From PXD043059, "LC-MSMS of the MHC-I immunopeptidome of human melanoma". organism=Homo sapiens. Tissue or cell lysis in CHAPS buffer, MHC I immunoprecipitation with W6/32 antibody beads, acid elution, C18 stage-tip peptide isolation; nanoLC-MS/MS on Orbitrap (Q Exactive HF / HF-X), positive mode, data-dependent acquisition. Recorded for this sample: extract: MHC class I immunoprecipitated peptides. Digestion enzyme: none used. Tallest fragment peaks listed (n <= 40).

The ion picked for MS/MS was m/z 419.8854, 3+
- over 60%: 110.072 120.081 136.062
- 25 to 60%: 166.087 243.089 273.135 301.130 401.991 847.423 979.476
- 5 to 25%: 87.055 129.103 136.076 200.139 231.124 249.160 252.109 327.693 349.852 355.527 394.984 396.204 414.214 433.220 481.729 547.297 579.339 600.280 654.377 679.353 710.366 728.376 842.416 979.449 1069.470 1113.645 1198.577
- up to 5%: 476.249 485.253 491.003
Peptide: HYIADKHNLF (near certain)
Mods: none; Elemental formula: C59H84N16O15; Matched intensity: 61%; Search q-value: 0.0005; Organism: Homo sapiens; Neutral mass: 1256.634 Da; Order taken from the database: H1-Y2
Annotation: 87.06 is immonium N; 110.07 is immonium H; 120.08 is immonium F; 136.08 is immonium Y; 166.09 is y(1); 252.11 is int(HN); 273.14 is a(2); 301.13 is b(2); 396.20 is b(3)-H2O; 414.21 is b(3); 433.22 is b(7)(2+); 481.73 is b(8)-NH3(2+); 485.25 is b(4); 600.28 is b(5); 710.37 is b(6)-H2O; 728.38 is b(6); 847.42 is b(7)-H2O; 979.48 is b(8)